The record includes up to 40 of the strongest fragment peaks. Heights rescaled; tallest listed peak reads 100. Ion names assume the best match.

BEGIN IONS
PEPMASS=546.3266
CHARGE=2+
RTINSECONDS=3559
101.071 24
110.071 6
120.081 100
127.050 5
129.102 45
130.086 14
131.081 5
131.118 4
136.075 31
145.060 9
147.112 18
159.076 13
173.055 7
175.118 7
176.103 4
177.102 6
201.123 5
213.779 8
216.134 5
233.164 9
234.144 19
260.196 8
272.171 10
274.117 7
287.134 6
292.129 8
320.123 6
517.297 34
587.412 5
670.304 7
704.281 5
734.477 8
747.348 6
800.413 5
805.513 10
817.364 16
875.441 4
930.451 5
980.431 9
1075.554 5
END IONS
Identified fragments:
- 147.112: y1 +K
- 260.196: y2 +L
- 587.412: y5 +TLL
- 734.477: y6 +F
- 805.513: y7 +A
- 159.076: b2 +TG
- 287.134: b3 +Q
- 129.102: y1-H2O
- 130.086: y1-NH3
- 131.081: a2
- 101.071: imm(Q)
- 120.081: imm(F)
Matches:
* TGQAFTLLLK - 0.99
PTMs: none | Theoretical neutral mass: 1090.6386 Da | Mass error: +0.0 ppm | Explained intensity: 50% | Backbone bonds with an ion: 6 of 9 | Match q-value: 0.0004 | Precursor neutral mass: 1090.639 Da | Order not fixed by the main ion series: T1-G2, T6-L8

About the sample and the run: Sample species: Mus musculus. Sample details: strain: Fh1fl/fl cell line; material: cells; genotype: wild type (Fh1 floxed); time: 48 hours culture; extract: RIME immunoprecipitation, on-bead tryptic digest. Digestion: trypsin. Fragmentation: HCD; instrument: Q Exactive HF.